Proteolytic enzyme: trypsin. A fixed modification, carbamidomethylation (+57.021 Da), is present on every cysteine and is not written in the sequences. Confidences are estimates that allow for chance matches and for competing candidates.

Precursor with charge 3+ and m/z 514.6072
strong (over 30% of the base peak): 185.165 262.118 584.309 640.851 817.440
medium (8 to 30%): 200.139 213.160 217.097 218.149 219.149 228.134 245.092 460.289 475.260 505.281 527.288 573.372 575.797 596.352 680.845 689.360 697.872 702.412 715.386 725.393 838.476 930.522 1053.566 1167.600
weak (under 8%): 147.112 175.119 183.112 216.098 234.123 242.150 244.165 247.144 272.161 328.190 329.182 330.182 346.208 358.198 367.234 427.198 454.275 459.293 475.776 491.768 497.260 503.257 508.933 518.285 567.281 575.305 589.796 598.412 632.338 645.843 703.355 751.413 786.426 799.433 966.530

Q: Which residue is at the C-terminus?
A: K = lysine.

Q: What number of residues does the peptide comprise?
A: The peptide is 13 residues long.

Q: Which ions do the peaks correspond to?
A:
y(1) +K: 147.112
y(2) +A: 218.149
y(3) +Q: 346.208
y(4) +L: 459.293
y(5) +H: 596.352
y(6) +E: 725.393
y(7) +L: 838.476
y(8) +Q: 966.530
y(9) +S: 1053.566
y(9)++: 527.288
y(10) +N: 1167.600
y(10)++: 584.309
y(11)++ +I: 640.851
y(12)++ +N: 697.872
b(2) +FN: 262.118
y(2)-H2O: 200.139
y(3)-NH3: 329.182
y(8)-NH3++: 475.260
y(9)-H2O++: 518.285
y(10)-H2O++: 575.305
y(10)-NH3++: 575.797
y(11)-NH3++: 632.338
b(2)-NH3: 245.092
b(10)-H2O++: 589.796
a(2): 234.123
precursor-NH3+++: 508.933
internal-SQ: 216.098
internal-NI: 228.134
internal-QL: 242.150

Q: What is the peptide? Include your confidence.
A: FNINSQLEHLQAK
Assignment confidence: 0.99
Next best: -

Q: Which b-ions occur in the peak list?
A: b2.